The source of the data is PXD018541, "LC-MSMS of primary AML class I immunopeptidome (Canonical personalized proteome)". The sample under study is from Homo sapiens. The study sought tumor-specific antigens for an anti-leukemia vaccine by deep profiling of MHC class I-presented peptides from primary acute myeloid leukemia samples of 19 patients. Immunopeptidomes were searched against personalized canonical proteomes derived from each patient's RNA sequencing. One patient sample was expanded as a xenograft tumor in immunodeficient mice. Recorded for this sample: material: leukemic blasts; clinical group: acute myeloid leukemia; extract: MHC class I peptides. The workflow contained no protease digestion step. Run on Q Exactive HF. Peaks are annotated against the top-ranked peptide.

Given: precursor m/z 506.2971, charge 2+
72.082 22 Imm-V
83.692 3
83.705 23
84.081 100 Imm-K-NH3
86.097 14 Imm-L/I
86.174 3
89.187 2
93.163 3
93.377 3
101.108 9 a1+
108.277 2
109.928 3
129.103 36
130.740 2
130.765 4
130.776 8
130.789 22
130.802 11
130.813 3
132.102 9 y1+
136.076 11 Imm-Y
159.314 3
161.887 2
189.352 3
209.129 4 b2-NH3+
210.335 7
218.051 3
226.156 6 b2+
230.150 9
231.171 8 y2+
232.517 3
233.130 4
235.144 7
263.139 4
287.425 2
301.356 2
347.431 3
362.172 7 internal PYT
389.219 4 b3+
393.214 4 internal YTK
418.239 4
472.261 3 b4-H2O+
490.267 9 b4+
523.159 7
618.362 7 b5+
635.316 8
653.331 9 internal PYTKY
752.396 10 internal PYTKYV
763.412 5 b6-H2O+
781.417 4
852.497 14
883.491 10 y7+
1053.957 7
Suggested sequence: KPYTKYVL 99%
Modifications: none | Chemical formula: C50H78N10O12 | Calculated monoisotopic mass: 1010.5801 Da | Intensity explained: 52% | Protein's organism: Homo sapiens | Residues whose order the peaks leave open: none